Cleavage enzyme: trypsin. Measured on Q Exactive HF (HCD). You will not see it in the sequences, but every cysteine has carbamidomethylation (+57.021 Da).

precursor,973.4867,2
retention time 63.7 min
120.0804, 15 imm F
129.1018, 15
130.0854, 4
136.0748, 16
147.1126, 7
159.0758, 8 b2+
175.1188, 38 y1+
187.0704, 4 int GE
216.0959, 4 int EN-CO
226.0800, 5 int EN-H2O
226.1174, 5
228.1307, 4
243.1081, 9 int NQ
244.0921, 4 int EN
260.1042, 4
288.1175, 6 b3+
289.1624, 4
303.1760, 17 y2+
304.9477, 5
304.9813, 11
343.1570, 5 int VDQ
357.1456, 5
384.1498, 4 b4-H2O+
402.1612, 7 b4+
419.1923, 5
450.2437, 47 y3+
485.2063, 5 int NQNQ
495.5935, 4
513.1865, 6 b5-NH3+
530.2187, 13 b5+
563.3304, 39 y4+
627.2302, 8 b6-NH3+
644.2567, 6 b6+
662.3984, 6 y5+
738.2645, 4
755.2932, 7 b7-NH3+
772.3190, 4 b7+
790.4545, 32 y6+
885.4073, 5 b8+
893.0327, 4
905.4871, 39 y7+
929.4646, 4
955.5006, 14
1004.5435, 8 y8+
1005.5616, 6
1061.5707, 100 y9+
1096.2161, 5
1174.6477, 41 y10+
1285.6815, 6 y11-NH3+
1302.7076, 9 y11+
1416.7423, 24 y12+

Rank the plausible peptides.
{"TGENQNQLGVDQVIFQR": "confident"}

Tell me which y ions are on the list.
y1, y2, y3, y4, y5, y6, y7, y8, y9, y10, y11 and y12.